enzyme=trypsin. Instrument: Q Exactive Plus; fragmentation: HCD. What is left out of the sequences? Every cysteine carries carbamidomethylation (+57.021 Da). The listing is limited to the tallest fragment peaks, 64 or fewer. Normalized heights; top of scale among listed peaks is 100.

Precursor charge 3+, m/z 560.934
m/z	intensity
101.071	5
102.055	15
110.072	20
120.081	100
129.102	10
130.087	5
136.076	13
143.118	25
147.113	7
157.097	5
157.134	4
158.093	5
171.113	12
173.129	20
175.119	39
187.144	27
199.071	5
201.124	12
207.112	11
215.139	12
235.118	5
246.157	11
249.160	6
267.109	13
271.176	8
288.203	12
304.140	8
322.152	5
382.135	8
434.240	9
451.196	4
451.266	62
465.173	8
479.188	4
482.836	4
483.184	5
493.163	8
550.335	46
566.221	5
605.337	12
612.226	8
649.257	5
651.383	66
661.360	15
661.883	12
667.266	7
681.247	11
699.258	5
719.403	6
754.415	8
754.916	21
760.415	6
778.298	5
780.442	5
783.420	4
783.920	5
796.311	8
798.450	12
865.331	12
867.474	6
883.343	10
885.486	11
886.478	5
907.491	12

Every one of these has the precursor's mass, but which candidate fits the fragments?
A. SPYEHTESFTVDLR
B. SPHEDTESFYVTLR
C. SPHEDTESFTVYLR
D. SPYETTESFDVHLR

C (SPHEDTESFTVYLR).

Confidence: high
Peak annotations:
imm. E 102.055
imm. H 110.072
imm. F 120.081
imm. Y 136.076
a(2)+ 157.097
y(1)-NH3+ 158.093
int. TV-CO 173.129
y(1)+ 175.119
int. TV 201.124
int. PH 235.118
int. HE 267.109
y(2)-NH3+ 271.176
y(2)+ 288.203
b(3)-H2O+ 304.140
b(3)+ 322.152
int. HED 382.135
y(3)-NH3+ 434.240
b(4)+ 451.196
y(3)+ 451.266
int. PHED 479.188
int. HEDT 483.184
y(4)+ 550.335
b(5)+ 566.221
b(6)-H2O+ 649.257
y(5)+ 651.383
b(6)+ 667.266
b(7)-H2O+ 778.298
y(6)-H2O+ 780.442
b(7)+ 796.311
y(6)+ 798.450
b(8)-H2O+ 865.331
y(7)-H2O+ 867.474
b(8)+ 883.343
y(7)+ 885.486